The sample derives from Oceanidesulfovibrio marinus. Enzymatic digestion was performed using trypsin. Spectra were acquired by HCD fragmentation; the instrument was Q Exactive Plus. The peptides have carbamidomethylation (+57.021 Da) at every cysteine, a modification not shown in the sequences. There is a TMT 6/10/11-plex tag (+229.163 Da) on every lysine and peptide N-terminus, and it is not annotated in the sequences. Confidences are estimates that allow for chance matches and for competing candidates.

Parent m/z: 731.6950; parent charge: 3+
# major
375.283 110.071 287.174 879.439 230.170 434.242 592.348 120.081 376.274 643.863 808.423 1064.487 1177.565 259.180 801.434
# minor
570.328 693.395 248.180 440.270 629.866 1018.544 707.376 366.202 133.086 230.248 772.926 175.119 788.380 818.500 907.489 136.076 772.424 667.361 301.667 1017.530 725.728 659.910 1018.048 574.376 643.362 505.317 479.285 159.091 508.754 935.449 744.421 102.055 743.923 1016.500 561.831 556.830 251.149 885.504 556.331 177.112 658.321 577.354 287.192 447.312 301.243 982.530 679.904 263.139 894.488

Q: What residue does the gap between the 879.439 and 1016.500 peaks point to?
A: The spacing comes out at 137.061. That corresponds to histidine (H), residue mass 137.059.

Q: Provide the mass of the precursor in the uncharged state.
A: 2192.063 Da, obtained as 3 × (m/z − 1.00728).

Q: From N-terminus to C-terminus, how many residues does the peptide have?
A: It contains 15 residues.

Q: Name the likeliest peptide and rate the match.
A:
1. WNEEFELHPDTIFMR (firm)

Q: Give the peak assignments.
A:
102.055	imm E
110.071	imm H
120.081	imm F
159.091	imm W
175.119	y1
230.170	cleaved tag
508.754	y8++
667.361	y5
788.380	b4
879.439	y7
935.449	b5
1016.500	y8
1064.487	b6
1177.565	b7

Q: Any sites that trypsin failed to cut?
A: No missed sites.

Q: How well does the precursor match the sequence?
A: By calculation the m/z is 731.6927, which means an error of +3.1 ppm.

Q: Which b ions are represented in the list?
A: b4, b5, b6 and b7.